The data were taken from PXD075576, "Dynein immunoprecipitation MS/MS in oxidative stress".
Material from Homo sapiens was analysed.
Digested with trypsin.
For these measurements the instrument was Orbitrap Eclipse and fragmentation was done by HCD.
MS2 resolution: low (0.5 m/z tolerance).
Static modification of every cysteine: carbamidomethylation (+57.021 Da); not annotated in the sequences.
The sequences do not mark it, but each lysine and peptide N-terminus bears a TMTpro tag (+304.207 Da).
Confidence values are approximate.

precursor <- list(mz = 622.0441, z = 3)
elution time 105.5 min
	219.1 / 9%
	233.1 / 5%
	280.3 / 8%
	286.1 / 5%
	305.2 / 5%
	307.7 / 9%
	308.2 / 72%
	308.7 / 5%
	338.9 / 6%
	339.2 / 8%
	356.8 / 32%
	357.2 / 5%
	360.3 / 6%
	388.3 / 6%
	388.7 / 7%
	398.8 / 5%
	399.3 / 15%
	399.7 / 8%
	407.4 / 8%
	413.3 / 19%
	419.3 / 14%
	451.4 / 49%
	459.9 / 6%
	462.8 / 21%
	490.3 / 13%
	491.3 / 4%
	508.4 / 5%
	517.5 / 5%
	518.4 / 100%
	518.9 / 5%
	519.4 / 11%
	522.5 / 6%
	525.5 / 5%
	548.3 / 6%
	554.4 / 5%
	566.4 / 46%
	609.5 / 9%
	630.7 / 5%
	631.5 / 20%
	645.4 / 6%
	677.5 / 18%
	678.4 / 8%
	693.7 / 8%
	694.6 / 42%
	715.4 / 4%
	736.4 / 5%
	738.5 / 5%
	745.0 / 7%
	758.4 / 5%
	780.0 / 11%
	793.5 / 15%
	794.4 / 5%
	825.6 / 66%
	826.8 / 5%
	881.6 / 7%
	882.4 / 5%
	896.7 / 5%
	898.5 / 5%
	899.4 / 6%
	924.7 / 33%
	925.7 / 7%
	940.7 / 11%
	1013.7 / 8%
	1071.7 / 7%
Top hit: NVPPIVFVQDK
Reliability: firm
Elemental formula: C75[13C]14H144N16[15N]4O22
Error: -0.6 ppm
Intensity explained: 65%
Bonds covered: 10 of 10
Assignments: {"y1": 451.4, "y2": 566.4, "y3": 694.6, "y4": 793.5, "y5": 940.7, "b1": 419.3, "b2": 518.4, "b3²⁺": 308.2, "b4²⁺": 356.8, "b5": 825.6, "b5²⁺": 413.3, "b6": 924.7, "b6²⁺": 462.8, "b7": 1071.7, "y3-NH3": 677.5, "y3-NH3 iso1": 678.4, "y4 iso1": 794.4, "b5 iso1": 826.8, "b6 iso1": 925.7}